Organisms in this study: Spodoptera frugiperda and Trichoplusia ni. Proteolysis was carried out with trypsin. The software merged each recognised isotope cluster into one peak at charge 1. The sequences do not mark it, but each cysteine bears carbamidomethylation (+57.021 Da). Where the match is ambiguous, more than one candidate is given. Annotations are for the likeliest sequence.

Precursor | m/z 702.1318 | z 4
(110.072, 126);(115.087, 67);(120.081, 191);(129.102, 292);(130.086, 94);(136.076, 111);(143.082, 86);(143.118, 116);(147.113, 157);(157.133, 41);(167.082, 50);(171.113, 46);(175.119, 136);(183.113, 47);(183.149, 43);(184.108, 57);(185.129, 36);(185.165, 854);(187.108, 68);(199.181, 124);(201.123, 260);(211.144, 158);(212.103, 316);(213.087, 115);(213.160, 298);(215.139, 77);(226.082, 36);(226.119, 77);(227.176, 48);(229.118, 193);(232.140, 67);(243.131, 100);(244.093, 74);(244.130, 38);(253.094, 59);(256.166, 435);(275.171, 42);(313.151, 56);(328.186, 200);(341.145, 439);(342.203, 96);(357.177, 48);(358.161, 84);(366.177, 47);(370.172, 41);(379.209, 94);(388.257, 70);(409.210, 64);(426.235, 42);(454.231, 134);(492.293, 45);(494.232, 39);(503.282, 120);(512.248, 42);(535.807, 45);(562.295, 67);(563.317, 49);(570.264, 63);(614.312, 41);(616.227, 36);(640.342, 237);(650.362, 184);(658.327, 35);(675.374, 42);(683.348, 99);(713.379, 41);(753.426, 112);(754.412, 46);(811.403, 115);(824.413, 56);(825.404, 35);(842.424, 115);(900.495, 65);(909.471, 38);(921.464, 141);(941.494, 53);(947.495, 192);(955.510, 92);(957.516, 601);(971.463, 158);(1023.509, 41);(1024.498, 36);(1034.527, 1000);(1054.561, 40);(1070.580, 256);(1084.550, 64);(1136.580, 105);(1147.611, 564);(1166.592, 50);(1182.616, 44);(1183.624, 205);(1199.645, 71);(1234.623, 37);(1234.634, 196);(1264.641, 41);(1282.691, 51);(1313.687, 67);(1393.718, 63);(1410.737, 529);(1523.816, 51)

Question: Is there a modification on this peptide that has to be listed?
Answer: No, none to report.

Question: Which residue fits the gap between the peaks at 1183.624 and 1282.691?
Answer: The step is 99.067; valine (V) has residue mass 99.068 and matches it.

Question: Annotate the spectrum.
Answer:
m/z 147.113: y1
m/z 275.171: y2
m/z 388.257: y3
m/z 503.282: y4
m/z 640.342: y5
m/z 753.426: y6
m/z 900.495: y7
m/z 957.516: y8
m/z 535.807: y9++
m/z 1199.645: y10
m/z 1313.687: y11
m/z 1410.737: y12
m/z 1523.816: y13
m/z 213.160: b2
m/z 328.186: b3
m/z 941.494: b8
m/z 1183.624: b10
m/z 1282.691: b11
m/z 129.102: y1-H2O
m/z 130.086: y1-NH3
m/z 1182.616: y10-NH3
m/z 1393.718: y12-NH3
m/z 1166.592: b10-NH3
m/z 185.165: a2
m/z 341.145: PNE internal
m/z 342.203: LDL internal
m/z 357.177: NEI internal
m/z 358.161: DLE internal
m/z 366.177: LHD internal
m/z 454.231: LPNE internal
m/z 494.232: HDLQ internal
m/z 110.072: immonium H
m/z 120.081: immonium F

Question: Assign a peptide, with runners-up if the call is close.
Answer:
1. VLDLEENKLEVLPNEIGFLHDLQK (almost certain)